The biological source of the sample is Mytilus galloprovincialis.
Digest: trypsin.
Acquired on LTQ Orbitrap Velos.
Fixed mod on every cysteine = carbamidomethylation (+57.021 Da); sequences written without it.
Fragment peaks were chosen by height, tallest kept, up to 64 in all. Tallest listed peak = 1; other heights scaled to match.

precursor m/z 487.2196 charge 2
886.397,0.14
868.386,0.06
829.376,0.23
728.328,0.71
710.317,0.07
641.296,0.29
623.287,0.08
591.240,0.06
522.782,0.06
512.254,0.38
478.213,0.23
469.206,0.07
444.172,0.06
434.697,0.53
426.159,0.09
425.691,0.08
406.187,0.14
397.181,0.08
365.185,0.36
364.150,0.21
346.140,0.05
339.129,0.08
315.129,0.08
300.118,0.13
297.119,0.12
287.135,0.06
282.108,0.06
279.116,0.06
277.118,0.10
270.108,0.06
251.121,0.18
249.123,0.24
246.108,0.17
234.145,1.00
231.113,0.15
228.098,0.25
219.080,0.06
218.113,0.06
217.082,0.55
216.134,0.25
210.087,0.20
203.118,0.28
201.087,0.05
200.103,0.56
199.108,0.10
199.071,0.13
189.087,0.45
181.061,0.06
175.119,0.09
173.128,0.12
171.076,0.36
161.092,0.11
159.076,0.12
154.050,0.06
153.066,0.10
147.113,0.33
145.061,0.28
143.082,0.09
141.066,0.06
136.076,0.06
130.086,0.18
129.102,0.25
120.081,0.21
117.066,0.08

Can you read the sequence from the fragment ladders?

The precursor appears at m/z 487.2196 with charge 2+; its neutral mass is 972.425 Da.

y series from the C-terminal end, starting value H2O + H+ (19.018):
y1 147.113: +128.095 = K
y2 234.145: +87.032 = S
y3 365.185: +131.040 = M
y4 512.254: +147.069 = F
y5 641.296: +129.042 = E
y6 728.328: +87.032 = S
y7 829.376: +101.048 = T
y8 886.397: +57.021 = G
From the last y ion to the whole peptide (MH+): 87.03 = S

In the b series, reading runs from the N-terminus and begins at a proton (1.007):
b2 145.061: +144.054 = a gap (could be G + S, in either order)
b3 246.108: +101.047 = T

The peptide assignment is SGTSEFMSK, for which the calculated mass is 972.422 Da.

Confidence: firm
Peaks accounted for:
  234.145 y2
  728.328 y6
  217.082 int(SE)
  434.697 y8-H2O²⁺
  189.087 int(TS)
  512.254 y4
  171.076 int(TS-H2O)
  365.185 y3
  147.113 y1
  641.296 y5
  145.061 b2
  228.098 b3-H2O
  129.102 y1-H2O
  216.134 y2-H2O
  249.123 int(EF-CO)
  478.213 prec-H2O²⁺
  829.376 y7
  364.150 int(SEF)
  120.081 Imm-F
  251.121 int(FM-CO)
  130.086 y1-NH3
  246.108 b3
  886.397 y8
  406.187 y7-H2O²⁺
  199.071 int(SE-H2O)
  159.076 int(GT)
  161.092 int(TS-CO)
  277.118 int(EF)
  117.066 a2
  623.287 y5-H2O
  315.129 b4-H2O
  710.317 y6-H2O
  591.240 b6-H2O
  868.386 y8-H2O
  444.172 b5-H2O
  141.066 int(GT-H2O)
  279.116 int(FM)
  219.080 int(MS)
  218.113 a3
  346.140 int(SEF-H2O)